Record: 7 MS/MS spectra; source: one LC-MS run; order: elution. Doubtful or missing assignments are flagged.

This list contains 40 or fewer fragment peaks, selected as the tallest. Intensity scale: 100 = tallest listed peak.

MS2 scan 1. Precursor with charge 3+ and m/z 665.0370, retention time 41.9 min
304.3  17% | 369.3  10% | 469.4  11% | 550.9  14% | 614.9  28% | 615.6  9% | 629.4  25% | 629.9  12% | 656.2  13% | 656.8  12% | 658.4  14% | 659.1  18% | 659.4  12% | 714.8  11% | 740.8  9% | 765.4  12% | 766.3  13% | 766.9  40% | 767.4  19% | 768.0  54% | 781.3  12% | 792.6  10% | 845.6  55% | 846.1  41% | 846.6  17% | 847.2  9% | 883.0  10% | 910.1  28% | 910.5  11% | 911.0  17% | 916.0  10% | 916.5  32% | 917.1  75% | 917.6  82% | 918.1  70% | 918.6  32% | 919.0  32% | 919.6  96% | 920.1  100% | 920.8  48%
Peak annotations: 919.6 [b3-H2O] | 845.6 [b10²⁺] | 910.1 [b11²⁺] | 614.9 [b5²⁺] | 304.3 [y2] | 550.9 [b4²⁺] | 658.4 [b6²⁺] | 781.3 [b9²⁺] | 765.4 [y7] | 469.4 [b3²⁺] | 369.3 [b1²⁺]
Possible identities: {"[TMTpro]-K[TMTpro]ISYQSSSAEER": "confident"}
Theoretical neutral mass: 1992.0773 Da | Backbone bonds with an ion: 8 of 11 | Measured neutral mass: 1992.089 Da | Residues the ladder does not order: I2-S3, S7-A9

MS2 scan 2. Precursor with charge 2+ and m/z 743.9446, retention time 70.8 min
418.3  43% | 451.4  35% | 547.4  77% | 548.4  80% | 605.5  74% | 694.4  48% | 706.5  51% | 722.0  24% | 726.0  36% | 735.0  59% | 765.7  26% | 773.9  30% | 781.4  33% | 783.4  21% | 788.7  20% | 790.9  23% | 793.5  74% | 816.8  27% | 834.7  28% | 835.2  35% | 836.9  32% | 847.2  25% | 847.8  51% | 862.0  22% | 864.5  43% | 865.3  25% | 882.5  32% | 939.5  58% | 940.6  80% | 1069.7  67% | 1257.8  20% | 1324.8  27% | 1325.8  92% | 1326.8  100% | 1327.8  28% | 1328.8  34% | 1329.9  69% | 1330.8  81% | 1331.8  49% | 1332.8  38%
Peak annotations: 940.6 [y6] | 548.4 [y2] | 547.4 [b2] | 793.5 [y5] | 605.5 [y3] | 1069.7 [y7] | 735.0 [precursor-H2O²⁺] | 939.5 [b6] | 706.5 [y4] | 694.4 [b3] | 864.5 [b5-H2O] | 418.3 [b1] | 451.4 [y1] | 781.4 [b4] | 882.5 [b5] | 865.3 [b5-H2O 13C]
Possible identities: {"[TMTpro]-LEFSTGPK[TMTpro]": "confident"}
Theoretical neutral mass: 1485.8688 Da | Backbone bonds with an ion: 7 of 7 | Measured neutral mass: 1485.875 Da | Residues the ladder does not order: none

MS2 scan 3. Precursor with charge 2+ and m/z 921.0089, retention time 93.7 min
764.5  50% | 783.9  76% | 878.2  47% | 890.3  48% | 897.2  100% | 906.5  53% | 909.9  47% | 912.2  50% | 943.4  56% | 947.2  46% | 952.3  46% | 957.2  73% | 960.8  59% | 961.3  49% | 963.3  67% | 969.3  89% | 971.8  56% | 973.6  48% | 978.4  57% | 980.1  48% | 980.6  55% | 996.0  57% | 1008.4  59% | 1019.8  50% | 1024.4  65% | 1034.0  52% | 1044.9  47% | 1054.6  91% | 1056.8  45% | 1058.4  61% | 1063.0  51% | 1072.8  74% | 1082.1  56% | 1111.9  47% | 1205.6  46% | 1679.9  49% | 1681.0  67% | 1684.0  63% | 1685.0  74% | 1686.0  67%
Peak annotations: 764.5 [b4]
Possible identities: {"[TMTpro]-SIMQSQSLMLELR selected as M+1": "tentative", "[TMTpro]-RTEMENEFVLIR": "doubtful"}
Different peptides fit this precursor.
Measured neutral mass: 1840.003 Da (M+1 peak)

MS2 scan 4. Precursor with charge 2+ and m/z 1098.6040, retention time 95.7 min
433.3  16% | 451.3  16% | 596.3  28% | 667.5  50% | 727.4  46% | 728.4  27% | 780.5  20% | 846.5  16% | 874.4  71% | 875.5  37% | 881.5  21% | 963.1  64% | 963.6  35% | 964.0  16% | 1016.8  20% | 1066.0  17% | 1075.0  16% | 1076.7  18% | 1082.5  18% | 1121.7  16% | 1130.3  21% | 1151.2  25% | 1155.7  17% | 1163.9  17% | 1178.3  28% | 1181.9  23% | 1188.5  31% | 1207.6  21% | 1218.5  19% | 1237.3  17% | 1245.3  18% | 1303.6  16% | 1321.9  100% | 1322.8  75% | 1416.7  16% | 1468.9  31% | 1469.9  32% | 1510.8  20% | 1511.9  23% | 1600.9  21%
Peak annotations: 1321.9 [y9] | 1322.8 [y9 13C] | 874.4 [b4] | 667.5 [y3] | 727.4 [b3] | 875.5 [b4 13C] | 1469.9 [y10 13C] | 1468.9 [y10] | 596.3 [b2] | 728.4 [b3 13C] | 1511.9 [b10-NH3] | 881.5 [y5] | 780.5 [y4] | 1510.8 [b10-H2O] | 1082.5 [b6-H2O] | 433.3 [b1] | 451.3 [y1] | 846.5 [a4]
Possible identities: {"[TMTpro]-QYMFPETLTISEK[TMTpro] selected as M+1": "confident"}
Theoretical neutral mass: 2194.1841 Da | Backbone bonds with an ion: 8 of 12 | Protein's organism: Macaca mulatta | Measured neutral mass: 2195.193 Da (M+1 peak) | Residues the ladder does not order: P5-L8, S11-E12

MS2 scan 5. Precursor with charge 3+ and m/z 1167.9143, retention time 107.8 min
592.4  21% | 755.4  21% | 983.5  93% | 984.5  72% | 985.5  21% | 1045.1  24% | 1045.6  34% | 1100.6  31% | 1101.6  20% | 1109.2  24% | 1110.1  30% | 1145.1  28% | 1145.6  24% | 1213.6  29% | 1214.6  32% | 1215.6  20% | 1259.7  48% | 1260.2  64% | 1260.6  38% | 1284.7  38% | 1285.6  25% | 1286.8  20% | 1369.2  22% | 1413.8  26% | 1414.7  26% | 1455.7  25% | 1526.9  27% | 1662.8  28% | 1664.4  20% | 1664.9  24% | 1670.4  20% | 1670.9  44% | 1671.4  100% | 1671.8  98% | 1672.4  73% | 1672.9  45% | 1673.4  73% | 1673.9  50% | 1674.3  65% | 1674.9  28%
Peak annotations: 983.5 [y7] | 984.5 [y7 13C] | 1260.2 [b17²⁺] | 1284.7 [y9] | 1214.6 [b8] | 1526.9 [b21²⁺] | 1413.8 [b10 or y10] | 1455.7 [y21²⁺] | 1285.6 [y9 13C] | 1045.1 [y14²⁺ or b14²⁺] | 1109.2 [y15²⁺] | 1369.2 [b19²⁺] | 755.4 [b4 or b12-H2O²⁺] | 592.4 [b3] | 1664.4 [b23²⁺] | 1215.6 [b8 13C]
Possible identities: {"[TMTpro]-STVYC[Carbamidomethyl]N[Deamidated]AIAQGGEK[TMTpro]EWDFAWEQFR": "doubtful", "[TMTpro]-STVYC[Carbamidomethyl]NAIAQ[Deamidated]GGEK[TMTpro]EWDFAWEQFR": "doubtful", "[TMTpro]-STVYC[Carbamidomethyl]NAIAQGGEK[TMTpro]EWDFAWEQ[Deamidated]FR": "doubtful"}
The fragments leave the site open.
Measured neutral mass: 3500.721 Da

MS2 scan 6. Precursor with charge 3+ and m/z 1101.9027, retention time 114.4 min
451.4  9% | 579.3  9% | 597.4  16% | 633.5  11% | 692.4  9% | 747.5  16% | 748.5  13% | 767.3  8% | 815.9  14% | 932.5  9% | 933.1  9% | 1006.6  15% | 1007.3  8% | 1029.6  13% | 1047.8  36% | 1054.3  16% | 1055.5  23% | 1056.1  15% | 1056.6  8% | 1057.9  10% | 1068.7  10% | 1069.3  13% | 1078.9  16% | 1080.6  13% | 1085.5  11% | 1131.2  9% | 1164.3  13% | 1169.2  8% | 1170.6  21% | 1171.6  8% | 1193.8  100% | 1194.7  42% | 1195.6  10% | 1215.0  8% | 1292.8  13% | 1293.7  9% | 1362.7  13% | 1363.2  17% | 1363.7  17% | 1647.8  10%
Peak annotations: 1193.8 [y7] | 1194.7 [y7 13C] | 1055.5 [b15²⁺] | 1170.6 [b7] | 747.5 [b4] | 597.4 [y7²⁺] | 1362.7 [b20²⁺] | 1292.8 [y8] | 633.5 [b3] | 1647.8 [b11] | 932.5 [b13-H2O²⁺ or y5-NH3] | 1293.7 [y8 13C] | 579.3 [y2] | 451.4 [y1] | 692.4 [y3] | 1171.6 [b7 13C]
Possible identities: {"[TMTpro]-NTLNPYYNESFSFEVPFEQIQK[TMTpro] selected as M+1": "leaning", "[TMTpro]-NTLNPYYN[Deamidated]ESFSFEVPFEQIQK[TMTpro]": "doubtful"}
Either deamidation, or the instrument picked a heavier isotope.
Measured neutral mass: 3302.686 Da (M+1 peak)

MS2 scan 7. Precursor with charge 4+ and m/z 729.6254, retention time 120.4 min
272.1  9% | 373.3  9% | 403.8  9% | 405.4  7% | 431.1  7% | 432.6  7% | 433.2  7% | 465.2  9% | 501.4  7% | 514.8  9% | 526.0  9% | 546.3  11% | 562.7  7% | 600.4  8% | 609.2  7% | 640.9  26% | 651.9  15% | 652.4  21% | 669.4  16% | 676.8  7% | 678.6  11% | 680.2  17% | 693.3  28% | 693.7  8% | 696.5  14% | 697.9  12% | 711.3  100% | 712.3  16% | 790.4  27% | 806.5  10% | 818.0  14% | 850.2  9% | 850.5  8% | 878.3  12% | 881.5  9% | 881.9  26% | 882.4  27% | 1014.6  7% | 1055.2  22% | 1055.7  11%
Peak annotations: 693.3 [b3] | 790.4 [b11²⁺] | 1055.2 [y19²⁺] | 818.0 [y14²⁺] | 546.3 [b2] | 806.5 [b4] | 272.1 [y2] | 373.3 [y3] | 403.8 [b4²⁺] | 600.4 [y5] | 1014.6 [b15²⁺] | 433.2 [b1]
Possible identities: {"[TMTpro]-QLFIGGEAC[Carbamidomethyl]LWGEYVDATNLTPR selected as M+1": "fairly confident"}
Theoretical neutral mass: 2913.4656 Da | Backbone bonds with an ion: 10 of 22 | Measured neutral mass: 2914.472 Da (M+1 peak) | Residues the ladder does not order: G5-C9, L10-W11, G12-V15, D16-T18, N19-L20, P22-R23

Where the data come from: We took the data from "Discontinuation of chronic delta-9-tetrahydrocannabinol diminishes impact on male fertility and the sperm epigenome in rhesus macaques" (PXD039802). The sample analysed here came from Macaca mulatta. Recorded for this sample: run type: fraction series; material: seminal fluid; mixed conditions: pre-THC, moderate THC, heavy THC and post-discontinuation samples plus pooled reference. The enzyme used for digestion was trypsin. Mass spectrometer: Orbitrap Fusion. MS2 resolution: low (0.5 m/z tolerance).